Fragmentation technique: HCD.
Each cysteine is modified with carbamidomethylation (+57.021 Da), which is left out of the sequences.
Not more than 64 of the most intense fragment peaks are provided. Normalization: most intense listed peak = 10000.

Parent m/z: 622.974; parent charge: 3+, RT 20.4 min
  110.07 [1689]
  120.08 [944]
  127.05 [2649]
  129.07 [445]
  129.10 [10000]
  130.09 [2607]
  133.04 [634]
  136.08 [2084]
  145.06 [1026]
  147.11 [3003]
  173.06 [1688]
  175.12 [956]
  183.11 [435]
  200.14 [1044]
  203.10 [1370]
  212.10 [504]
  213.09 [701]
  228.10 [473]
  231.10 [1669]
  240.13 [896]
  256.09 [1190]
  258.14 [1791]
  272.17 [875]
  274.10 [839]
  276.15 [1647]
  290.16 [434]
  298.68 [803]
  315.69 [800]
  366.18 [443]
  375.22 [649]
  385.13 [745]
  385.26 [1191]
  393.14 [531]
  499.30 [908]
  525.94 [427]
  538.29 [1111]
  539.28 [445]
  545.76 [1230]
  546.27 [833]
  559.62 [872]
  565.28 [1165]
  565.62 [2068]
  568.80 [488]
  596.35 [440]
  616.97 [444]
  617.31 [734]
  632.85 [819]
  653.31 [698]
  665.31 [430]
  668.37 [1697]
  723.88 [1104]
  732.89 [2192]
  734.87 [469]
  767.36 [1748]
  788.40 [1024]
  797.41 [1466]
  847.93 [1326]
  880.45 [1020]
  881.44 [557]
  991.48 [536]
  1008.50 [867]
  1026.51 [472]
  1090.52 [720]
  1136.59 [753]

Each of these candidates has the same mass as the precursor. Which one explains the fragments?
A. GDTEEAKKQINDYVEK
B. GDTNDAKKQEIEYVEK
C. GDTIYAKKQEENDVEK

A: GDTEEAKKQINDYVEK.

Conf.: 0.99
Peak assignments: y(1)-H2O = 129.10 | y(1)-NH3 = 130.09 | imm Y = 136.08 | a(2) = 145.06 | y(1) = 147.11 | b(2) = 173.06 | internal AK = 200.14 | internal TE-CO = 203.10 | internal TE-H2O = 213.09 | internal TE = 231.10 | b(3)-H2O = 256.09 | y(2)-H2O = 258.14 | b(3) = 274.10 | y(2) = 276.15 | y(3) = 375.22 | b(4)-H2O = 385.13 | internal KKQ = 385.26 | internal NDY = 393.14 | y(4) = 538.29 | y(14)^3+ = 565.62 | y(9)^2+ = 568.80 | parent-H2O^3+ = 616.97 | parent-H2O^3+ 13C = 617.31 | y(10)^2+ = 632.85 | y(5) = 653.31 | b(12)^2+ = 665.31 | y(11)^2+ = 668.37 | y(12)-H2O^2+ = 723.88 | y(12)^2+ = 732.89 | y(6) = 767.36 | y(13)-H2O^2+ = 788.40 | y(13)^2+ = 797.41 | y(14)^2+ = 847.93 | y(7) = 880.45 | y(8)-NH3 = 991.48 | y(8) = 1008.50 | y(9) = 1136.59